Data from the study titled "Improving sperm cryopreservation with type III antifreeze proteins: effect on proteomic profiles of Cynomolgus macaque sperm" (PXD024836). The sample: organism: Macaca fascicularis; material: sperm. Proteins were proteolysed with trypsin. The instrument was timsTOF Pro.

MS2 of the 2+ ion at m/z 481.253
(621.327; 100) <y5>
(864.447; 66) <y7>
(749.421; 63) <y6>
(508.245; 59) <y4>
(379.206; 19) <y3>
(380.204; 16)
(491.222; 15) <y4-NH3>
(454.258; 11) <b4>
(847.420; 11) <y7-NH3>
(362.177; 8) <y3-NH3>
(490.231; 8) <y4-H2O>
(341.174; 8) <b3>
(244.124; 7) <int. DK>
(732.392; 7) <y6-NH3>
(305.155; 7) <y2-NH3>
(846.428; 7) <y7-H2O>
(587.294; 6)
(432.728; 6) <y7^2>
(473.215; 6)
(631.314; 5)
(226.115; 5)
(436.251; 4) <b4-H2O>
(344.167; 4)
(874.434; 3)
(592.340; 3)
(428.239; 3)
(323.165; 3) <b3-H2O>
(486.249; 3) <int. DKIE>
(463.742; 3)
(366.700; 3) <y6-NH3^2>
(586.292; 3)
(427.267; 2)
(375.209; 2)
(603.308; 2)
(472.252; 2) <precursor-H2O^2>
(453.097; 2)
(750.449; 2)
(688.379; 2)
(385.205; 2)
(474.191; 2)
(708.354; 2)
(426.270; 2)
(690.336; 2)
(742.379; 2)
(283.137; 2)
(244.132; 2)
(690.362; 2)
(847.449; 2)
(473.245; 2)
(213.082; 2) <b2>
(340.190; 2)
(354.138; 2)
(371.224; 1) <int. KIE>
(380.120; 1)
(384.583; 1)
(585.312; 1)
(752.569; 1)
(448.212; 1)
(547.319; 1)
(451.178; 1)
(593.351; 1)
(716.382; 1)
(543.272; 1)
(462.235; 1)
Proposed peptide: PDKIEGFR
Estimated confidence: confident, 99%
Other possibilities: none close
Modified residues: none
Calculated mass: 960.5029 Da
Explained intensity: 80%
Bonds covered: 5 of 7
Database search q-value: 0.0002
Precursor neutral mass: 960.491 Da
Specificity: one end was not made by the enzyme
Order not fixed by the main ion series: G6-R8